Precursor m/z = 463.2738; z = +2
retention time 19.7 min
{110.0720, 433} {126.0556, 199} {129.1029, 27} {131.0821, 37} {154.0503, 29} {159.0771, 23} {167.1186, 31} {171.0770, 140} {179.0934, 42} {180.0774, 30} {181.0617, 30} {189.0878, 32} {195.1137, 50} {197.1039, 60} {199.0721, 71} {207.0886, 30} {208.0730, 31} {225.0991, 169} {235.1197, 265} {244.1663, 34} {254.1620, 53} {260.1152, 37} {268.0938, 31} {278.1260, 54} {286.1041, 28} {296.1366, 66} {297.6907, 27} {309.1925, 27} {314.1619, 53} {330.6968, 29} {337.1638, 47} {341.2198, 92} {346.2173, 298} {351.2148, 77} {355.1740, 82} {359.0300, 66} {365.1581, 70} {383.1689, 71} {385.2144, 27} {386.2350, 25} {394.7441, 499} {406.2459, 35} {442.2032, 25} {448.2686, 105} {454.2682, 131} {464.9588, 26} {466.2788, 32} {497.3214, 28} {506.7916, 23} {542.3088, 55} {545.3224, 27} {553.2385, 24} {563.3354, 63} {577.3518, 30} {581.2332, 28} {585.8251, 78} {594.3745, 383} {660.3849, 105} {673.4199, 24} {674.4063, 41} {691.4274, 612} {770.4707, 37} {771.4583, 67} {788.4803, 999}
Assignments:
Imm-H	110.0720
y1-H2O	129.1029
int PP-CO	167.1186
int PP	195.1137
b2	235.1197
y2	244.1663
int PR	254.1620
y5²⁺	297.6907
b3-H2O	314.1619
y3	341.2198
y6²⁺	346.2173
int PPR	351.2148
y7-NH3²⁺	386.2350
y7²⁺	394.7441
int PPPR	448.2686
p-H2O²⁺	454.2682
y4	497.3214
int PPPRP	545.3224
y5-NH3	577.3518
y5	594.3745
y6-NH3	674.4063
y6	691.4274
y7-NH3	771.4583
y7	788.4803
Ranked matches:
1) HPPPRPPK	near certain, 99%
Calculated monoisotopic mass: 924.5294 Da | Mass error: +4.0 ppm | From protein: Protein THEMIS (THEMIS, Q8N1K5) | Residues: 552-559 | Taxon: Homo sapiens | Order not shown by the fragments: P7-K8

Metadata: Sample species: Homo sapiens. How were the ions fragmented? By HCD.